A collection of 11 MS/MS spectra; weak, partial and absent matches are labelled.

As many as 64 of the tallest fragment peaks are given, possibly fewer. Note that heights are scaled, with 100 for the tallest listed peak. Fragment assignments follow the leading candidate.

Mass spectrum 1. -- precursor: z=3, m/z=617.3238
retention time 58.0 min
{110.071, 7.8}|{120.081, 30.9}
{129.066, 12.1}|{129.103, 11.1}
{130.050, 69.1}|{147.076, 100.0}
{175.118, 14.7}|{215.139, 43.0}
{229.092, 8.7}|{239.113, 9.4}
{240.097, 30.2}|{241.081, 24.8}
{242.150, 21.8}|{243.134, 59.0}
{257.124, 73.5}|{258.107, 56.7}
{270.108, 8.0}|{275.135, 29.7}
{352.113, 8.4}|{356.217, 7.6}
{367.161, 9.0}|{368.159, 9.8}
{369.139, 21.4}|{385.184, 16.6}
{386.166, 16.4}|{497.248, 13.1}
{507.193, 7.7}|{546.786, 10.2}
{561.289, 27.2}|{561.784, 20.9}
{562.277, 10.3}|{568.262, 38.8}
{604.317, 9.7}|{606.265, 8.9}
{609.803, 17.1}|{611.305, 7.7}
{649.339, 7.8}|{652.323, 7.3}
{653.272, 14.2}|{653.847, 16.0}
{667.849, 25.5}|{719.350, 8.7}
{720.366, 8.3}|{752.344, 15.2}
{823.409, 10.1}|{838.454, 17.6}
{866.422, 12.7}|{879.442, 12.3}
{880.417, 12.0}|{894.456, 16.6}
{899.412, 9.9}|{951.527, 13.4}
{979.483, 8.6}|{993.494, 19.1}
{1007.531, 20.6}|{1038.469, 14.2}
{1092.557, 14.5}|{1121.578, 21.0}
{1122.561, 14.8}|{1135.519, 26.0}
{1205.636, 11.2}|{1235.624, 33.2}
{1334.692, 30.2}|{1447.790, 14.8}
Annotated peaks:
147.076  y1
275.135  y2
243.134  b2
356.217  b3
823.409  b7
894.456  b8
1007.531  b9
1121.578  b10
561.289  b10^2
1235.624  b11
1334.692  b12
667.849  b12^2
1447.790  b13
129.066  y1-18
130.050  y1-17
257.124  y2-18
258.107  y2-17
385.184  y3-18
386.166  y3-17
609.803  b11-17^2
215.139  a2
229.092  int(NN)
242.150  int(LQ)
110.071  Imm-H
Putative IDs:
- LELC(+57.02)AVHALNNVLQQQ | 0.99
Peptide ends: one end was not made by the enzyme

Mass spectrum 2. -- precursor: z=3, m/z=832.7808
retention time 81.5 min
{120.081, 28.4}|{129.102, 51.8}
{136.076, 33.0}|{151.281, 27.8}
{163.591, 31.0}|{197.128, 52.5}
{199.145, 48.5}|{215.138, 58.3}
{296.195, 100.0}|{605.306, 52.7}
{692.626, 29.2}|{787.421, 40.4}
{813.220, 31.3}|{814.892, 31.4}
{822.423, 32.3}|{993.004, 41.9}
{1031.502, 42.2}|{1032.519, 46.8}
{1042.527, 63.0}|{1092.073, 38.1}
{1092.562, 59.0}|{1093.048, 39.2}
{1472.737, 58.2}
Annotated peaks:
1031.502  y8
1472.737  y12
993.004  y17^2
1042.527  y18^2
1092.073  y19^2
215.138  b2
197.128  b2-18
296.195  b3-18
199.145  int(VV)
120.081  Imm-F
Putative IDs:
- LTVVVN(+0.98)NIAVAEQIGELFIHC(+57.02)R | 0.40
- LTVVVNN(+0.98)IAVAEQIGELFIHC(+57.02)R | 0.35

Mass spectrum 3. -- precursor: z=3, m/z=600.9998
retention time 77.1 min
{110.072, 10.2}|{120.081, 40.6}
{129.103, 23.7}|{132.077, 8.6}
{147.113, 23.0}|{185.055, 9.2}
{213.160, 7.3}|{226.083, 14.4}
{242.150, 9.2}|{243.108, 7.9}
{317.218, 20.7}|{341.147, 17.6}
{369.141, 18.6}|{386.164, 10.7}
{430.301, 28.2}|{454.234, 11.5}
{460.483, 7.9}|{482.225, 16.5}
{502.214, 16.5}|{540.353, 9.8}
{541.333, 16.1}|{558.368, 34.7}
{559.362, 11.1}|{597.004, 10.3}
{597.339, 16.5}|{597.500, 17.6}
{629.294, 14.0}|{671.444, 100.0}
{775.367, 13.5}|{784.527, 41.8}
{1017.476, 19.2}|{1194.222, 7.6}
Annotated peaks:
147.113  y1
317.218  y3
430.301  y4
558.368  y5
671.444  y6
784.527  y7
386.164  b4
775.367  b7
129.103  y1-18
541.333  y5-17
369.141  b4-17
482.225  b5-17
629.294  b6-17
213.160  int(VL)
242.150  int(QL)
243.108  int(NQ)
120.081  Imm-F
Putative IDs:
- NN(+0.98)GVLFENQLLQIGLK | 0.95

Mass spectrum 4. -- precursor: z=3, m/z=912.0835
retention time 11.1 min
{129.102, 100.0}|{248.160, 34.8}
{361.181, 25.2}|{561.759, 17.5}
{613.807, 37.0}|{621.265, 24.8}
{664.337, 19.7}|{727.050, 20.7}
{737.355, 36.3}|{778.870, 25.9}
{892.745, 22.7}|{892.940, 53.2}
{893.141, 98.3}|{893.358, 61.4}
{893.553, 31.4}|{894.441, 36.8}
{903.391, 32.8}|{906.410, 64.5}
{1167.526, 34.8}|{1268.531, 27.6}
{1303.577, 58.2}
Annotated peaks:
248.160  y2
621.265  y5
1303.577  y24^2
613.807  b12^2
664.337  b13^2
778.870  b15^2
129.102  y1-18
906.410  p-17^3
Putative IDs:
- KASN(+0.98)GNARPETVTNDDEEALDEETK | 0.55
- KASNGN(+0.98)ARPETVTNDDEEALDEETK | 0.25

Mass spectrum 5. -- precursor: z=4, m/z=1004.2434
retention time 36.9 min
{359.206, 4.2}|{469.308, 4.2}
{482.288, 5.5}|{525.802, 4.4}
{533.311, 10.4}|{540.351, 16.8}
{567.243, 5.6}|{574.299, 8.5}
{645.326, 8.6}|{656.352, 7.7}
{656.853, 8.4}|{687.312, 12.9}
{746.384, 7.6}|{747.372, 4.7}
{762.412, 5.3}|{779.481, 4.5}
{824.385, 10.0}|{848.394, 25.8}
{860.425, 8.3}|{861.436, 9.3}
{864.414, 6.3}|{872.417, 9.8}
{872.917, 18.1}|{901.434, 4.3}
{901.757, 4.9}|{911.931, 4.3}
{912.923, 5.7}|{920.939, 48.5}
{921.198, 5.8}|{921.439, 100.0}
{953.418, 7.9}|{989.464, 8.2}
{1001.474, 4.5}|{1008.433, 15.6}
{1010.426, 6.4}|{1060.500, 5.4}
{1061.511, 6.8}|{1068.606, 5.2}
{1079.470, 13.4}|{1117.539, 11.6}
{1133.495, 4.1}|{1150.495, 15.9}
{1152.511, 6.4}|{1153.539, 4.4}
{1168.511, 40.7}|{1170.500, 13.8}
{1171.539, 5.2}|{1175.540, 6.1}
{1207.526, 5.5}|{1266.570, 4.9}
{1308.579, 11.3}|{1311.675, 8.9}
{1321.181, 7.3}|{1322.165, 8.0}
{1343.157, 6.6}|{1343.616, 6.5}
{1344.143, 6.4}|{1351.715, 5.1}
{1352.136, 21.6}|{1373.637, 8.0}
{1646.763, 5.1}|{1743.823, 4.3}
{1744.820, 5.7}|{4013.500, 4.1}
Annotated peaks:
359.206  y3
574.299  y5
645.326  y6
746.384  y7
860.425  y8
989.464  y9
1060.500  y10
1175.540  y11
1373.637  y13
687.312  y13^2
901.434  y17^2
1117.539  y21^2
1352.136  y26^2
901.757  y26^3
469.308  b4
540.351  b5
779.481  b8
1068.606  b11
1311.675  b13
656.352  b13^2
1321.181  b26^2
1343.616  y26-17^2
482.288  b10-18^2
525.802  b11-18^2
656.853  b13^2 13C
1061.511  y10 13C
Putative IDs:
- KLNLAPAATTSNEPSGNNPPTHLSLDPTN(+0.98)AENTASQSPR | 0.90

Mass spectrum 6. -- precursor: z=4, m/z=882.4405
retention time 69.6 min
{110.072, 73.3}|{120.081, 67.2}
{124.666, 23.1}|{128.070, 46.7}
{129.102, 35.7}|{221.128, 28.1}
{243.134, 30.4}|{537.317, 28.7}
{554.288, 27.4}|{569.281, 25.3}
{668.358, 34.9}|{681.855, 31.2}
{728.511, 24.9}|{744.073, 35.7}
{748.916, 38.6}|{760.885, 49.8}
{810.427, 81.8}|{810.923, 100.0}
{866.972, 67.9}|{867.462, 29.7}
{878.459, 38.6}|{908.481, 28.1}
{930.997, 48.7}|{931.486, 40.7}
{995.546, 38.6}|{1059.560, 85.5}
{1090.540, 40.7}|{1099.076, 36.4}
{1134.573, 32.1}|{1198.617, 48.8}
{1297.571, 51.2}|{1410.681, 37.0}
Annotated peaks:
1297.571  y11
1410.681  y12
554.288  b9^2
760.885  b13^2
810.427  b14^2
866.972  b15^2
930.997  b16^2
744.073  b19^3
931.486  b24^3
129.102  y1-18
1090.540  b9-17
243.134  int(LE)
110.072  Imm-H
120.081  Imm-F
810.923  b14^2 13C
Putative IDs:
- QRLELC(+57.02)AVHALNN(+0.98)VLQQQLFSQEAADEIC(+57.02)K | 0.45
- QRLELC(+57.02)AVHALN(+0.98)NVLQQQLFSQEAADEIC(+57.02)K | 0.40

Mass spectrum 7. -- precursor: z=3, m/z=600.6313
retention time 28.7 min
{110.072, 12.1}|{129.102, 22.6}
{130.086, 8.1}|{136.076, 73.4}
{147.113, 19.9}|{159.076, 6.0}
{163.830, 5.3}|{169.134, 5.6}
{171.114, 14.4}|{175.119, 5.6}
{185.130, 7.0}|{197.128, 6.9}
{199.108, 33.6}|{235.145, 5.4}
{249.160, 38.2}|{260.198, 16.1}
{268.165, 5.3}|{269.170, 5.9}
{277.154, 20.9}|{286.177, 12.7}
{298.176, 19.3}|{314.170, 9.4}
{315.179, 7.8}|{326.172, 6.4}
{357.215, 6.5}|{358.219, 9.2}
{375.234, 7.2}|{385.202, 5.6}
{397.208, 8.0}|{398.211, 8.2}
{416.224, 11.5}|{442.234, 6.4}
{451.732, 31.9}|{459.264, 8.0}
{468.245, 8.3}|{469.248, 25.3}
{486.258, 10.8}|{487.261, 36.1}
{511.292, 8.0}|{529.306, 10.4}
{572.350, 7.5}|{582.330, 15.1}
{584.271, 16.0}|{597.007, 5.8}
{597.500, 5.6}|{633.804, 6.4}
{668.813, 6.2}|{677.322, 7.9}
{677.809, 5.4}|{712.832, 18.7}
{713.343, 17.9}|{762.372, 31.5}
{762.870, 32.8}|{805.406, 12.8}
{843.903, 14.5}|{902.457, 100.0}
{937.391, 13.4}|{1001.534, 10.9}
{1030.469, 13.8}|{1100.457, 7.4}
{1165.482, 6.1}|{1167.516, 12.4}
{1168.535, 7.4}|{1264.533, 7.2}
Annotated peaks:
147.113  y1
260.198  y2
805.406  y7
1030.469  y9
1167.516  y10
584.271  y10^2
633.804  y11^2
677.322  y12^2
712.832  y13^2
762.372  y14^2
843.903  y15^2
277.154  b2
713.343  b13^2
129.102  y1-18
130.086  y1-17
357.215  y3-18
668.813  y12-17^2
358.219  b3-18
249.160  a2
110.072  Imm-H
136.076  Imm-Y
762.870  y14^2 13C
Putative IDs:
- IYVASVHQD(-18.01)LSDDDIK | 0.45
- IYVASVHQDLSDDD(-18.01)IK | 0.30

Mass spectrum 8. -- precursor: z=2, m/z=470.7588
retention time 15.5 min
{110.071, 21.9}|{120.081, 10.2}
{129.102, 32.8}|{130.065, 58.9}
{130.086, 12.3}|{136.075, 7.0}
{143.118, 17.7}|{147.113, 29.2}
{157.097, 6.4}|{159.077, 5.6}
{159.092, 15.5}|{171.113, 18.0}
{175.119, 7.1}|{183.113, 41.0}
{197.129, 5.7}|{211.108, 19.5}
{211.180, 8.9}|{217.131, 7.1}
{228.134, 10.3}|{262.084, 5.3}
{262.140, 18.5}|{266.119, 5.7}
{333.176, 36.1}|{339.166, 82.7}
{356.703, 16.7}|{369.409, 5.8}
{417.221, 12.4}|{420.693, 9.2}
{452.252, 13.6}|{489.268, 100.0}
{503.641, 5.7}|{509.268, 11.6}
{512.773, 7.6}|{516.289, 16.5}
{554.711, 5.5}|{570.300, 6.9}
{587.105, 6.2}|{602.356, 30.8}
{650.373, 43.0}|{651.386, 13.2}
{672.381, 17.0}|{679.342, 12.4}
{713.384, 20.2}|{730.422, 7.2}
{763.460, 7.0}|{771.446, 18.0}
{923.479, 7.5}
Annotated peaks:
147.113  y1
262.140  y2
333.176  y3
489.268  y5
602.356  y6
730.422  y7
211.108  b2
339.166  b3
452.252  b4
509.268  b5
129.102  y1-18
130.086  y1-17
713.384  y7-17
356.703  y7-18^2
183.113  a2
143.118  int(LG-28)
157.097  int(GV)
171.113  int(LG)
228.134  int(VQ)
Putative IDs:
- (-18.01)-EVQLGVADK | 0.75

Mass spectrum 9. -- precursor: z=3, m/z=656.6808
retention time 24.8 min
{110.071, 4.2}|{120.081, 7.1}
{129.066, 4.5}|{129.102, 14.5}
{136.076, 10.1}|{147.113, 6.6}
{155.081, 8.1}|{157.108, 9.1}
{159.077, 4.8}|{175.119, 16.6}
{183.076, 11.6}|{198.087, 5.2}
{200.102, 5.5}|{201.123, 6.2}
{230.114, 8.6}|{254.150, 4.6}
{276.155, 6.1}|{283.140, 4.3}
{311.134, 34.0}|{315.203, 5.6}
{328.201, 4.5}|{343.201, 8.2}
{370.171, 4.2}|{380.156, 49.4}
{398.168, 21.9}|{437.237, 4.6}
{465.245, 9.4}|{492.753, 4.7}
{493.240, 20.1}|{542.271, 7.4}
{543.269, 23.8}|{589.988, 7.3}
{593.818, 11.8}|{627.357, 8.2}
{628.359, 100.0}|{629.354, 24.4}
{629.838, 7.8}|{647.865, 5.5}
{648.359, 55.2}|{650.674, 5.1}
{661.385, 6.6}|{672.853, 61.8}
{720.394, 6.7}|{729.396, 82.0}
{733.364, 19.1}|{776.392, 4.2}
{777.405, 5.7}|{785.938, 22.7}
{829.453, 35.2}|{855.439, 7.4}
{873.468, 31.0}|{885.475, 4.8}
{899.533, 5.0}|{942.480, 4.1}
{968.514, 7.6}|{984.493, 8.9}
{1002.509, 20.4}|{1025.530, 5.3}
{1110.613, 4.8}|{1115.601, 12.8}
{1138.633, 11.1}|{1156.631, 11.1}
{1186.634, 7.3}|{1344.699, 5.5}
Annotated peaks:
147.113  y1
276.155  y2
661.385  y5
873.468  y7
437.237  y7^2
1002.509  y8
1115.601  y9
1186.634  y10
593.818  y10^2
1344.699  y12
672.853  y12^2
729.396  y13^2
785.938  y14^2
829.453  y15^2
183.076  b2
311.134  b3
398.168  b4
129.102  y1-18
984.493  y8-18
492.753  y8-18^2
720.394  y13-18^2
380.156  b4-18
493.240  b5-18
155.081  a2
283.140  a3
370.171  a4
650.674  p-18^3
159.077  int(SA)
200.102  int(AQ)
201.123  int(SL)
230.114  int(SAA)
Putative IDs:
- (-18.01)-EAQSLISAAIEPDKKEEK | 0.75

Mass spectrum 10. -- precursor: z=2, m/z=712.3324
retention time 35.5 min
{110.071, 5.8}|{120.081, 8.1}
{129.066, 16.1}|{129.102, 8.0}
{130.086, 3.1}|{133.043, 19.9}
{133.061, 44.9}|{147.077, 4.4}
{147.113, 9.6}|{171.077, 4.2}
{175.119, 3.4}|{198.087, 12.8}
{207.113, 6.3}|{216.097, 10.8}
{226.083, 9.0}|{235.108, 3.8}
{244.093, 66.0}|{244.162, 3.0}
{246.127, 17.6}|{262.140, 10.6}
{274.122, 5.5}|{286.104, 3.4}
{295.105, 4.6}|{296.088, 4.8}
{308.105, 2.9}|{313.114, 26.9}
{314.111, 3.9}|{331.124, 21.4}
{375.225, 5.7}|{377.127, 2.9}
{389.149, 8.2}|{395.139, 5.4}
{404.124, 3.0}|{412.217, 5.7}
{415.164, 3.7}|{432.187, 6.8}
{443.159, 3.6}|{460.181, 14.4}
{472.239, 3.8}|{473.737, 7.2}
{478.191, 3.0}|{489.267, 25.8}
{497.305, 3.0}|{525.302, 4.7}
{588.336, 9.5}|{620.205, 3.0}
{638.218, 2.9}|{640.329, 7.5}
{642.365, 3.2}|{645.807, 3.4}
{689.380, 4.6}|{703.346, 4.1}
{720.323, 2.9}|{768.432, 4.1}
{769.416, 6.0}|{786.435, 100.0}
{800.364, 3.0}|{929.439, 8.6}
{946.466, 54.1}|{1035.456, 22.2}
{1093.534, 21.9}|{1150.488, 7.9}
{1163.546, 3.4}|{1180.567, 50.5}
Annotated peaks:
147.113  y1
262.140  y2
375.225  y3
489.267  y4
588.336  y5
689.380  y6
786.435  y7
946.466  y8
473.737  y8^2
1093.534  y9
1180.567  y10
244.093  b2
331.124  b3
478.191  b4
638.218  b5
129.102  y1-18
130.086  y1-17
472.239  y4-17
769.416  y7-17
929.439  y8-17
1163.546  y10-17
645.807  y11-18^2
226.083  b2-18
313.114  b3-18
460.181  b4-18
216.097  a2
207.113  int(SF-28)
235.108  int(SF)
308.105  int(FC(+57.02))
377.127  int(SFC(+57.02)-18)
395.139  int(SFC(+57.02))
412.217  int(PTVN)
525.302  int(PTVNL)
640.329  int(PTVNLD)
120.081  Imm-F
133.043  Imm-C(cam)
Putative IDs:
- N(+0.98)QSFC(+57.02)PTVNLDK | 0.95

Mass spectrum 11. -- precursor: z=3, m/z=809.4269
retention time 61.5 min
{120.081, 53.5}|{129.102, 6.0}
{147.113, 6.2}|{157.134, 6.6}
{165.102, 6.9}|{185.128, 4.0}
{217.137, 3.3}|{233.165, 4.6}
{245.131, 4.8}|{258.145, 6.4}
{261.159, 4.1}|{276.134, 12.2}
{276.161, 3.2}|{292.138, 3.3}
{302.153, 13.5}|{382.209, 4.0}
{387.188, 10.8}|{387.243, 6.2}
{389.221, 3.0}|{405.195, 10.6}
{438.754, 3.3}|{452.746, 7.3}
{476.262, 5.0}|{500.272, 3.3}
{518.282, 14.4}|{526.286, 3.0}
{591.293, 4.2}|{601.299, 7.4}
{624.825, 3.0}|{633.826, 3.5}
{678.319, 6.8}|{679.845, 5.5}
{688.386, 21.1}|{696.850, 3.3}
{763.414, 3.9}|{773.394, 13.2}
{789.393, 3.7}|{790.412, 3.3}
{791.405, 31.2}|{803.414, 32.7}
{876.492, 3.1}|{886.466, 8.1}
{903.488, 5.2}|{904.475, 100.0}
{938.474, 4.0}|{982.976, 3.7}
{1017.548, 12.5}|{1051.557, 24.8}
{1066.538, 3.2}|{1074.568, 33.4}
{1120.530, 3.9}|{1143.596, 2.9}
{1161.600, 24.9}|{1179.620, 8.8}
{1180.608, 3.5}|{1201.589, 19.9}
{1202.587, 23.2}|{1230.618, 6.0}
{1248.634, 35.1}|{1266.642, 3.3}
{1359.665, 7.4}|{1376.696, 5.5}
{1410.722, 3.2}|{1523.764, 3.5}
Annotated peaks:
147.113  y1
405.195  y3
518.282  y4
688.386  y6
903.488  y8
790.412  y22^3
292.138  b3
476.262  b5
591.293  b6
678.319  b7
791.405  b8
904.475  b9
452.746  b9^2
1051.557  b10
526.286  b10^2
1179.620  b11
1266.642  b12
633.826  b12^2
1410.722  b14
1523.764  b15
129.102  y1-18
258.145  y2-18
387.188  y3-18
500.272  y4-18
1143.596  y11-17
1230.618  y12-17
679.845  y13-17^2
773.394  b8-18
886.466  b9-18
1161.600  b11-18
1248.634  b12-18
624.825  b12-18^2
696.850  b14-18^2
763.414  a8
876.492  a9
803.414  p-18^3
157.134  int(LA-28)
185.128  int(LA)
233.165  int(LF-28)
261.159  int(LF)
276.134  int(FQ)
389.221  int(LFQ)
120.081  Imm-F
Putative IDs:
- GPHLAN(+0.98)SILFQSSGLTNGIIEEK | 0.95

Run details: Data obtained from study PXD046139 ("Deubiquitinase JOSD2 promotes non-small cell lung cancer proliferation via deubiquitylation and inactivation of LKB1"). The sample was sourced from Homo sapiens. The study asks how the deubiquitinase JOSD2 promotes non-small cell lung cancer growth, and it identifies LKB1 as a substrate whose kinase activity JOSD2 suppresses. Sample details: material: cell lysate affinity pull-down. Proteins were subjected to digestion with trypsin. Recorded with HCD fragmentation (instrument: Q Exactive Plus).